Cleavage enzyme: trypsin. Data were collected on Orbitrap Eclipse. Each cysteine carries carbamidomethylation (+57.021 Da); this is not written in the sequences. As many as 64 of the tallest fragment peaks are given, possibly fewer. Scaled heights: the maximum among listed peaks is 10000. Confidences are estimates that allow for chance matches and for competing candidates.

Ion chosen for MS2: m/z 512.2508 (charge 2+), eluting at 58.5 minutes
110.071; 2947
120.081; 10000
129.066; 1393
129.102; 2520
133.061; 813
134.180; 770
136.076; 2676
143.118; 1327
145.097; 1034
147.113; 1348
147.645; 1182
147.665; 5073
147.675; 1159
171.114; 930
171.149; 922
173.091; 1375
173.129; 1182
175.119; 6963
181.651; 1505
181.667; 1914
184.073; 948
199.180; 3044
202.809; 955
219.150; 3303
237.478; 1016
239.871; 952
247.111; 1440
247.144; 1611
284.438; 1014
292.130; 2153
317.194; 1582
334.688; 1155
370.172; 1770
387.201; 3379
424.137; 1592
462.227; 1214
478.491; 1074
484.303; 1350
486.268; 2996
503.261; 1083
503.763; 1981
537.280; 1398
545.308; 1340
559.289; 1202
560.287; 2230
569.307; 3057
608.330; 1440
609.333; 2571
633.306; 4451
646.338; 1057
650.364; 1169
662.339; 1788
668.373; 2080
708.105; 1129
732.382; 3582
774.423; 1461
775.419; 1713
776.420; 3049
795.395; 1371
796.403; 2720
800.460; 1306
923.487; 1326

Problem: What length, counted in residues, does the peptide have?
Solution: The peptide has 9 residues.

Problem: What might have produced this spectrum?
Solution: SGFVM[Oxidation]VPDR (near certain, 99%)

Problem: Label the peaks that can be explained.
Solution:
| m/z | ion |
|---|---|
| 175.119 | y1 |
| 387.201 | y3 |
| 486.268 | y4 |
| 633.306 | y5 |
| 732.382 | y6 |
| 292.130 | b3 |
| 370.172 | y3-NH3 |
| 569.307 | y5-CH4SO |
| 668.373 | y6-CH4SO |
| 120.081 | Imm-F |

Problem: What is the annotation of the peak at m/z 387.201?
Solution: The peak at m/z 387.201 belongs to y3, i.e. the last 3 residues (PDR), charge 1+.

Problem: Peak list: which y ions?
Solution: y1, y3, y4, y5 and y6.